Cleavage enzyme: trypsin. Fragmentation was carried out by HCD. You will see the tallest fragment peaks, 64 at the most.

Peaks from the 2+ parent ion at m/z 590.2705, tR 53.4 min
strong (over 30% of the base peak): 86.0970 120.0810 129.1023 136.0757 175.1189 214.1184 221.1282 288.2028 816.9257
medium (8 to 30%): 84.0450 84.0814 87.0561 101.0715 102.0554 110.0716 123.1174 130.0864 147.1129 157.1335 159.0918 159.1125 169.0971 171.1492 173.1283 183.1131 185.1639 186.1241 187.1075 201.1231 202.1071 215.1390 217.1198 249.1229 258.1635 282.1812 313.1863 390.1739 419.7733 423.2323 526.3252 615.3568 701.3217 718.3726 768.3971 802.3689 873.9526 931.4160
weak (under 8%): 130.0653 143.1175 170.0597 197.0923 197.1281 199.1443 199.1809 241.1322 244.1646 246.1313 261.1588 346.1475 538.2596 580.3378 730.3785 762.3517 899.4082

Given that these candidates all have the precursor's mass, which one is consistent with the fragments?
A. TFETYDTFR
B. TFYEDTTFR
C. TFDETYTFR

A = TFETYDTFR.

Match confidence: almost certain, 99%
Peak assignments: imm(E-H2O) (84.0450), imm(E) (102.0554), imm(F) (120.0810), imm(Y) (136.0757), y1 (175.1189), a2 (221.1282), b2 (249.1229), y3 (423.2323), y4 (538.2596), y5 (701.3217), y6 (802.3689), y7 (931.4160)